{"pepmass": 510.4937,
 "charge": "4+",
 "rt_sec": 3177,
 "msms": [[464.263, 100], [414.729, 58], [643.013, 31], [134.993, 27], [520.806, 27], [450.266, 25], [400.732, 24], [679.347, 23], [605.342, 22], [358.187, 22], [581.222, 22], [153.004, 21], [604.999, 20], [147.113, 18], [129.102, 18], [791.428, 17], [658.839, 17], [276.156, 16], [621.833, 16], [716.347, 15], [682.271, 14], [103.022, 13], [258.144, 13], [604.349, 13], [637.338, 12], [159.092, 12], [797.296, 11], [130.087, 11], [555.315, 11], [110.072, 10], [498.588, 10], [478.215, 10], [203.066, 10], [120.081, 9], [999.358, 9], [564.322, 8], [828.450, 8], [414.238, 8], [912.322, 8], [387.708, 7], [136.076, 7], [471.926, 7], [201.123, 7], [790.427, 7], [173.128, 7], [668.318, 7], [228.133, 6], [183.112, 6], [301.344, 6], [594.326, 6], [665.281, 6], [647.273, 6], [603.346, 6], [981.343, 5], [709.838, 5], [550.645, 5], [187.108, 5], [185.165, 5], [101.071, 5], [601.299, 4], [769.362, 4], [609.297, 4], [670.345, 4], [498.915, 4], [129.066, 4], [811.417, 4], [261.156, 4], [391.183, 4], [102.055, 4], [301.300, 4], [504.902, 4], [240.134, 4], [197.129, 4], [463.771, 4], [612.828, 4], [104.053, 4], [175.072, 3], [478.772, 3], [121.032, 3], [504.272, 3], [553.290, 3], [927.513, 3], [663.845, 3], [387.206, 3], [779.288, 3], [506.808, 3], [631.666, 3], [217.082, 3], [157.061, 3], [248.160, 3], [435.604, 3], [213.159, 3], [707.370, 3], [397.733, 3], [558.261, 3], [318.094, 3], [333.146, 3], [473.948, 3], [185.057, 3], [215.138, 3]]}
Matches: {"RREAVCIVLSDDTCSDEK": "99%"}
Molecular formula: C81H139N25O32S2
Precursor error: -0.1 ppm
Bonds covered: 12 of 17
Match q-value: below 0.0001
Source protein: Transitional endoplasmic reticulum ATPase (Vcp, Q01853)
Protein's organism: Mus musculus
Measured neutral mass: 2037.946 Da
Fragment matches: 102.055: imm E, 129.102: y1-H2O+, 130.087: y1-NH3+, 147.113: y1+, 173.128: internal LS-CO, 175.072: internal SD-CO, 183.112: internal LS-H2O, 185.057: internal SD-H2O, 185.165: internal IV-CO, 201.123: internal LS, 203.066: internal SD, 213.159: internal IV, 217.082: internal DT, 258.144: y2-H2O+, 276.156: y2+, 318.094: internal SDD, 358.187: b6++, 387.206: internal AVCI, 391.183: y3+, 414.729: b7++, 464.263: b8++, 478.215: y4+, 520.806: b9++, 555.315: b10-H2O++, 564.322: b10++, 581.222: y5+, 612.828: b11-H2O++, 621.833: b11++, 670.345: b12-H2O++, 679.347: b12++, 682.271: y6+, 779.288: y7-H2O+, 797.296: y7+, 811.417: b7-NH3+, 828.450: b7+, 912.322: y8+, 927.513: b8+, 981.343: y9-H2O+, 999.358: y9+

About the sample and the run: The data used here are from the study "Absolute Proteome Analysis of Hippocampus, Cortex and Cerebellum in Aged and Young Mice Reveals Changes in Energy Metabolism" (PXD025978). The sample was obtained from Mus musculus. Sample conditions: strain: C57BL/10J; extract: SDS lysate, MED FASP LysC and trypsin digest. The proteins had been digested by trypsin. Spectra were acquired by HCD fragmentation; the instrument was Q Exactive HF.